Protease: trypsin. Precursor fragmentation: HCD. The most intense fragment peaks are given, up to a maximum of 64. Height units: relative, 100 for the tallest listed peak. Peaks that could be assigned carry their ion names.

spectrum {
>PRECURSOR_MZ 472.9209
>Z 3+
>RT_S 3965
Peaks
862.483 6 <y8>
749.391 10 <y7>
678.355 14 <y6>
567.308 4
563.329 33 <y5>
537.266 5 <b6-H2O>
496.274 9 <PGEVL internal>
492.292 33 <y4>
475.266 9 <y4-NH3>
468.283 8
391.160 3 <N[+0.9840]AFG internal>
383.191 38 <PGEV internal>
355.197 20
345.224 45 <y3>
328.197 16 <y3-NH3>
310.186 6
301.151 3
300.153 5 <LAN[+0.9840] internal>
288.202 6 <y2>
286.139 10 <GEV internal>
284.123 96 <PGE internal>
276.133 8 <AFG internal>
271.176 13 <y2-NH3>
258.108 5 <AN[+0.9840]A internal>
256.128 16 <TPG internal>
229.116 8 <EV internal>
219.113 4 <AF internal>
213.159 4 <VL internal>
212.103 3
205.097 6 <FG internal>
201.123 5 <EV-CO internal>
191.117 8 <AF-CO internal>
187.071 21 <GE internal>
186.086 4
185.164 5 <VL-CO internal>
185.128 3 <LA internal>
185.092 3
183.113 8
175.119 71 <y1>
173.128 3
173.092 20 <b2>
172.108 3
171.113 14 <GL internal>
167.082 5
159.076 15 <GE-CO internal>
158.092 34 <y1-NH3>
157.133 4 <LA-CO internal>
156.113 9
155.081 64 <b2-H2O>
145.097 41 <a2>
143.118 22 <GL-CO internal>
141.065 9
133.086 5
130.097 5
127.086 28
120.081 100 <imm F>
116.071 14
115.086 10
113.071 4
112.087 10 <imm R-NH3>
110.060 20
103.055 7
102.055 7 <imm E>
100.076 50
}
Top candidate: ATPGEVLAN[+0.9840]AFGLR
Chance of being right: 0.99
PTMs: deamidation on N9; Elemental formula: C63H101N17O20; Calculated mass: 1415.7409 Da; Precursor error: -0.0 ppm; Intensity explained: 78%